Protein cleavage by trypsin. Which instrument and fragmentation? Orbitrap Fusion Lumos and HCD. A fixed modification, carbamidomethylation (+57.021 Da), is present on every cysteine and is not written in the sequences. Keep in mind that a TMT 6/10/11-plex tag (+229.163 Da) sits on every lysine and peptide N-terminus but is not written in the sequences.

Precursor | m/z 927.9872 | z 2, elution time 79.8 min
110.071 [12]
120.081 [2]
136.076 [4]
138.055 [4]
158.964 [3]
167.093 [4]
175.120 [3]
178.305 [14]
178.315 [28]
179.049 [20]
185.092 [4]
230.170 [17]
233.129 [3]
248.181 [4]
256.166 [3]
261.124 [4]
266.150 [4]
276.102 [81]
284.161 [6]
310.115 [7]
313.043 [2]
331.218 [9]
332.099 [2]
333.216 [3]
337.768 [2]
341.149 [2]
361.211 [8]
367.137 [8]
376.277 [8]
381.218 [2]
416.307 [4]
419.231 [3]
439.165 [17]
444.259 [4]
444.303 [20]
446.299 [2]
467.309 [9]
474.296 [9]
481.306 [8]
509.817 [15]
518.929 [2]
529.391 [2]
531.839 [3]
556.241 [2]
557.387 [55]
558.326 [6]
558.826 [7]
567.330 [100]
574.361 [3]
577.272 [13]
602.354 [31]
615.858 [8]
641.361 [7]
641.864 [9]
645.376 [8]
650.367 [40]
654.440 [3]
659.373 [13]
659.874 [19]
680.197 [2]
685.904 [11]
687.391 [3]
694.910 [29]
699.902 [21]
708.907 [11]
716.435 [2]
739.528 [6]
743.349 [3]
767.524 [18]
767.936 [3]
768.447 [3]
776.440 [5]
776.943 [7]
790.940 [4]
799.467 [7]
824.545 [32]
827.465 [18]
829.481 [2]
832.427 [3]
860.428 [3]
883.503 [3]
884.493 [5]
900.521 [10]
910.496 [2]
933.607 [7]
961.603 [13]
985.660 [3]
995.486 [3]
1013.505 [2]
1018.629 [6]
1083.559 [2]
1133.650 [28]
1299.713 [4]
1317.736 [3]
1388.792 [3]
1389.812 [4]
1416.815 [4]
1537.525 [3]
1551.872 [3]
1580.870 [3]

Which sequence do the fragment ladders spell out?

The precursor is at m/z 927.9872, its charge is 2+, and its neutral mass is 1853.960 Da.

y series | from C-terminus | start H2O + H+ (19.018):
y1 179.049: +160.031 = C(+57.02)
y2 276.102: +97.053 = P
y3 439.165: +163.063 = Y
What is left from the last y ion to MH+: 1415.80 = a gap of unknown composition

The b ions, taken from the N-terminus, build up from a proton (1.007):
b1 331.218: +330.211 = T with the terminal +229.16
b2 444.303: +113.085 = L/I
b3 557.387: +113.084 = L/I
b4 654.440: +97.053 = P
b5 767.524: +113.084 = L/I
b6 824.545: +57.021 = G
b7 961.603: +137.058 = H
b8 1018.629: +57.026 = G
b9 1133.650: +115.021 = D
b11 1317.736: +184.086 = a gap that fits P + S (order open)
b12 1416.815: +99.079 = V
From the end of the b ladder to the whole peptide (MH+, less water): 420.14 = a gap of unknown composition

From these steps alone: TLLPLGHGD{184.086}VYPC. Each L may be isoleucine.

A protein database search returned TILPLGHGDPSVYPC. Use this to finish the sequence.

184.086 Da is PS, whose residues add up to 184.085.
The peptide's calculated mass is 1853.955 Da.

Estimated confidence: 99%
Fragment annotation:
  110.071 Imm-H
  136.076 Imm-Y
  179.049 y1
  185.092 internal PS
  230.170 tag ion
  233.129 internal YP-CO
  261.124 internal YP
  266.150 internal PSV-H2O
  276.102 y2
  284.161 internal PSV
  310.115 internal HGD
  331.218 b1
  367.137 internal GHGD
  416.307 a2
  439.165 y3
  444.303 b2
  481.306 b7²⁺
  509.817 b8²⁺
  529.391 a3
  557.387 b3
  558.326 b9-H2O²⁺
  558.826 b9-H2O²⁺ 13C
  567.330 b9²⁺
  577.272 internal PLGHGD
  615.858 b10²⁺
  650.367 b11-H2O²⁺
  654.440 b4
  659.373 b11²⁺
  659.874 b11²⁺ 13C
  699.902 b12-H2O²⁺
  708.907 b12²⁺
  739.528 a5
  767.524 b5
  824.545 b6
  933.607 a7
  961.603 b7
  1018.629 b8
  1133.650 b9
  1317.736 b11
  1416.815 b12